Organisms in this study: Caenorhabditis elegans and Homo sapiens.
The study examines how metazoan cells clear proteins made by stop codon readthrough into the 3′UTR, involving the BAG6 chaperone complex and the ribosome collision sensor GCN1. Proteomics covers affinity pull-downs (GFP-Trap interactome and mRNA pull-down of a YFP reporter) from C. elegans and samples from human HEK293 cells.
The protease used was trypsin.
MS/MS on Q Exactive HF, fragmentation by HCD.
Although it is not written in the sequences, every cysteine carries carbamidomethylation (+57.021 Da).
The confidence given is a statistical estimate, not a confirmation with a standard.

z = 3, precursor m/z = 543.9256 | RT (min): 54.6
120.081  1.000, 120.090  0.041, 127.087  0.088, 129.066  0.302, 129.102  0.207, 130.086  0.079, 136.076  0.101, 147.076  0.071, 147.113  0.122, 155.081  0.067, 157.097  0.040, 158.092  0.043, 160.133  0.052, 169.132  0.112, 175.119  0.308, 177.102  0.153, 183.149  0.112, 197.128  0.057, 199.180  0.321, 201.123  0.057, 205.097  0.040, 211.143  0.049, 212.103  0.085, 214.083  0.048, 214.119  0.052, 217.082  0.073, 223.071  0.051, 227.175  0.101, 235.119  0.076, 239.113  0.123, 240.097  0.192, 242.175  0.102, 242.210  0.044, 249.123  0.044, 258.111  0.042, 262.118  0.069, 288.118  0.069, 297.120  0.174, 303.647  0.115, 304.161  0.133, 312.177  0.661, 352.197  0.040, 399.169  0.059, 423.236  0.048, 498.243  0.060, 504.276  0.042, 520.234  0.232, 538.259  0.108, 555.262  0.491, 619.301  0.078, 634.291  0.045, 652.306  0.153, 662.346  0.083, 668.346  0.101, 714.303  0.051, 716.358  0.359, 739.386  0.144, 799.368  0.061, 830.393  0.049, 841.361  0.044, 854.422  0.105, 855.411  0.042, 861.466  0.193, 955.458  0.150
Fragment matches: 120.081 imm F, 312.177 y2, 555.262 y5, 175.119 y1, 129.066 internal GA, 129.102 internal GV-CO, 240.097 b2-H2O, 297.120 b3-H2O, 177.102 internal GF-CO, 955.458 y9, 739.386 y7, 668.346 y6, 217.082 internal TD, 288.118 internal TDA, 262.118 internal GFG, 498.243 y4, 201.123 internal VT, 214.119 internal GGV, 158.092 y1-NH3, 258.111 b2, 157.097 internal GV, 205.097 internal GF
First choice: EQGFGGVTDAIGADHR (99%)
Modifications: none
Chemical formula: C68H104N22O25
Calculated mass: 1628.7543 Da
Mass error: +0.4 ppm
Bond coverage: 8 of 15
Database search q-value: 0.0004
Source protein: Dihydroorotate dehydrogenase (quinone), mitochondrial (DHODH, Q02127)
Neutral mass: 1628.755 Da
Order not shown by the fragments: E1-Q2, G3-V7, T8-D9, A13-D14